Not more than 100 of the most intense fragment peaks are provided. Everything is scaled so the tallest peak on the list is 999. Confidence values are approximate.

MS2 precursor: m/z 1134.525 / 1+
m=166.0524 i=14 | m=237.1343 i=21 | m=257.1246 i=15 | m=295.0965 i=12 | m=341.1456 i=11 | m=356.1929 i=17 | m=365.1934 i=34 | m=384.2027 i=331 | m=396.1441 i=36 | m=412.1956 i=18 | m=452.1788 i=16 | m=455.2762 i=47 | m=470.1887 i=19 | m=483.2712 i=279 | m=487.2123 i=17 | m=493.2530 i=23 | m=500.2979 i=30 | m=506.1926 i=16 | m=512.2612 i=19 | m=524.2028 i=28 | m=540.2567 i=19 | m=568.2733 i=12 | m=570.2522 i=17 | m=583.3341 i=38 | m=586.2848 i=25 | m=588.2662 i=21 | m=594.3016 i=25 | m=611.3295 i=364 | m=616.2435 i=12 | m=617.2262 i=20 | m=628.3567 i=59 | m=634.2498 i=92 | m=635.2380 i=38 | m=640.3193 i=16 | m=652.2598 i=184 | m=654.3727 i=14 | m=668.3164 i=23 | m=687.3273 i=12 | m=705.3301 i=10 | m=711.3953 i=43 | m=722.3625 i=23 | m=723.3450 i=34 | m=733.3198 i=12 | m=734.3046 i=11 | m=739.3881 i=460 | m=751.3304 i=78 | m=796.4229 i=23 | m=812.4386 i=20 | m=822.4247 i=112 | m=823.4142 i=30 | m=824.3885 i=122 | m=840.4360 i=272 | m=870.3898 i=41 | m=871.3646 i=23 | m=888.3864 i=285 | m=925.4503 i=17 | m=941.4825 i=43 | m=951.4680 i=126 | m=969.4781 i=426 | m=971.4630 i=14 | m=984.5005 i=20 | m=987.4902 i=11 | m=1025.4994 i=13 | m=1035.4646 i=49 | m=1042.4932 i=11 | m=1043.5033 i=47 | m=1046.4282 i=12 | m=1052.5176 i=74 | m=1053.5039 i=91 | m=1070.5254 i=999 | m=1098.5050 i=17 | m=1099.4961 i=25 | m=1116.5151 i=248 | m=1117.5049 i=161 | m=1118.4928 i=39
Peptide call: VFHVQQTEM(+15.99) (prob. 99%)
Modified residues: oxidation on M9 | Elemental formula: C49H75N13O16S | Bond coverage: 8 of 8 | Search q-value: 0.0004 | Organism: Homo sapiens | Stretches of unproven order: none
Annotated peaks: 166.0524 y1; 237.1343 int(HV); 257.1246 int(QQ); 295.0965 y2; 356.1929 int(VQQ); 365.1934 int(HVQ); 384.2027 b3; 396.1441 y3; 455.2762 a4; 483.2712 b4; 487.2123 int(QQTE); 493.2530 int(HVQQ); 506.1926 y4-H2O; 512.2612 int(FHVQ); 524.2028 y4; 583.3341 a5; 588.2662 y5-CH4SO; 594.3016 b5-NH3; 611.3295 b5; 634.2498 y5-H2O; 635.2380 y5-NH3; 652.2598 y5; 687.3273 y6-CH4SO; 711.3953 a6; 722.3625 b6-NH3; 733.3198 y6-H2O; 734.3046 y6-NH3; 739.3881 b6; 751.3304 y6; 812.4386 a7; 822.4247 b7-H2O; 823.4142 b7-NH3; 824.3885 y7-CH4SO; 840.4360 b7; 871.3646 y7-NH3; 888.3864 y7; 941.4825 a8; 951.4680 b8-H2O; 969.4781 b8; 971.4630 y8-CH4SO; 1035.4646 y8; 1070.5254 precursor-CH4SO; 1116.5151 precursor-H2O; 1117.5049 precursor-NH3

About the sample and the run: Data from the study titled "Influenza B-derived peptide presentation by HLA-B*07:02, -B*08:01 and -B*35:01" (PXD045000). Source organism: Homo sapiens. Sample details: strain: C1R.B*35:01; material: B-lymphoblastoid cells; genotype: transfected with HLA-B*35:01; treatment: uninfected; extract: HLA class I peptides immunopurified with W6/32 antibody; fraction: pool 4. The samples were not digested with a protease. Acquired on Q Exactive.